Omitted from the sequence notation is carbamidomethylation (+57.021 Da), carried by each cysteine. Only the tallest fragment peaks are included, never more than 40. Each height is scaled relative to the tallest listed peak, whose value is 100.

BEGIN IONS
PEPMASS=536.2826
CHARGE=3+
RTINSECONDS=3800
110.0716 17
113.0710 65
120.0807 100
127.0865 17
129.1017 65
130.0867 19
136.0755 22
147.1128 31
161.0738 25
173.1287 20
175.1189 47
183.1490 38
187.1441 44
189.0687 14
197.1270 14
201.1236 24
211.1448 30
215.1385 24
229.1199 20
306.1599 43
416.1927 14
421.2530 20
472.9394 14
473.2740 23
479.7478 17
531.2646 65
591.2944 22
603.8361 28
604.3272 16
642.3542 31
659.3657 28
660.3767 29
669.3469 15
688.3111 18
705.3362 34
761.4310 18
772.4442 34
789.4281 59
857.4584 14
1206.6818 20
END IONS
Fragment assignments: imm F 120.08, y1 175.12, y2 306.16, b4 416.19, y5 591.29, b6 642.35, y6-NH3 688.31, y6 705.34, a7 761.43, b7 789.43
Peptide matches:
1. SGDRILFLNGLDMR (99%)
Modifications: none
Formula: C69H115N21O21S
Precursor error: -2.3 ppm
Intensity explained: 32%
Bond coverage: 7 of 13
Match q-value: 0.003
Measured neutral mass: 1605.826 Da
Order not fixed by the main ion series: S1-R4, G10-D12

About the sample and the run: Species listed for the study: Homo sapiens and Mus musculus. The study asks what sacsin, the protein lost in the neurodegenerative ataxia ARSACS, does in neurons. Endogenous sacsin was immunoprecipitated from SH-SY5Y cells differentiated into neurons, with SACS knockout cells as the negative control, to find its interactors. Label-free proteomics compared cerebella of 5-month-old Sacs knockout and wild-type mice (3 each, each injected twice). Sample conditions: strain: C57BL/6; material: cerebellum; genotype: wild type; extract: whole tissue lysate (8 M urea); method: Orbitrap Exploris 480. Digestion was done with trypsin. Dissociation method: HCD.